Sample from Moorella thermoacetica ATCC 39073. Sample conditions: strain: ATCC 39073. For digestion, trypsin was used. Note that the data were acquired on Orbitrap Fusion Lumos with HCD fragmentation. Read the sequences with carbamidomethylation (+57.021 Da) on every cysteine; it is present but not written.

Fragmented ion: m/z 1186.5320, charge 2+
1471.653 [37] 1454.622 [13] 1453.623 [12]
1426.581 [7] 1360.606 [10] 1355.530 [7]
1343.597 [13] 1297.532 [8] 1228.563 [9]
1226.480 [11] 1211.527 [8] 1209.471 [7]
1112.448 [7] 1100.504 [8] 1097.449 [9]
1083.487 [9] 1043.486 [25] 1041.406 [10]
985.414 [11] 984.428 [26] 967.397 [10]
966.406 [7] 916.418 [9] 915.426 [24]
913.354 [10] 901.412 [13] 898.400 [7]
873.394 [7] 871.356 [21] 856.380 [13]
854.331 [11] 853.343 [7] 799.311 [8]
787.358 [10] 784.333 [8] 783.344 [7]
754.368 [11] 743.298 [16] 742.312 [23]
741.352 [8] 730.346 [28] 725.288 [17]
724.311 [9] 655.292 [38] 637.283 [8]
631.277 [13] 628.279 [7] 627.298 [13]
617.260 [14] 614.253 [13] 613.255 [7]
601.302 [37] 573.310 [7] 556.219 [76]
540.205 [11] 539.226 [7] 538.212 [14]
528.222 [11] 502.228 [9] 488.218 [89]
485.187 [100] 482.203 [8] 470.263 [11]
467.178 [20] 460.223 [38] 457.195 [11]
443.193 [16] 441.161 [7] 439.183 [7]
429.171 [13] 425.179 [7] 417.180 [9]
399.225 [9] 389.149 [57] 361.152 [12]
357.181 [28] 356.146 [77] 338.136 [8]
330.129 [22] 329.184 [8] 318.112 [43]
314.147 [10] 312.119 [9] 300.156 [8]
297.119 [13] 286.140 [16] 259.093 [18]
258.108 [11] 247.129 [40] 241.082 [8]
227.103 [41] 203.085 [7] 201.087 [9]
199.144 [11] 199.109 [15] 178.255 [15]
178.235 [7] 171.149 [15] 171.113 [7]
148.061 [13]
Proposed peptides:
  MADAVIEGQQGQDQPEEEAVVE: firm
Modifications: none
Elemental formula: C97H154N26O41S
Monoisotopic mass: 2371.0485 Da
Mass error: +0.4 ppm
Intensity explained: 51%
Cleavages seen: 15 of 21
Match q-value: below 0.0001
Source protein: Small ribosomal subunit protein uS2 (rpsB, Q2RJP3)
Precursor neutral mass: 2371.049 Da
Order not fixed by the main ion series: M1-A2, P15-V20
Interpreted peaks: y1 (148.061); y2 (247.129); y8 (901.412); b2 (203.085); b3 (318.112); b4 (389.149); b5 (488.218); b6 (601.302); b7 (730.346); b8 (787.358); b9 (915.426); b10 (1043.486); b11 (1100.504); b12 (1228.563); b13 (1343.597); b14 (1471.653); y4-H2O (399.225); b9-NH3 (898.400); b11-NH3 (1083.487); b12-NH3 (1211.527); b14-NH3 (1454.622); a4 (361.152); a5 (460.223); a6 (573.310); internal ADA (258.108); internal DAV (286.140); internal IEG (300.156); internal EEA-H2O (312.119); internal GQQ (314.147); internal EEA (330.129); internal PEE-H2O (338.136); internal PEE (356.146); internal QGQD (429.171); internal PEEE (485.187); internal PEEEAV (655.292)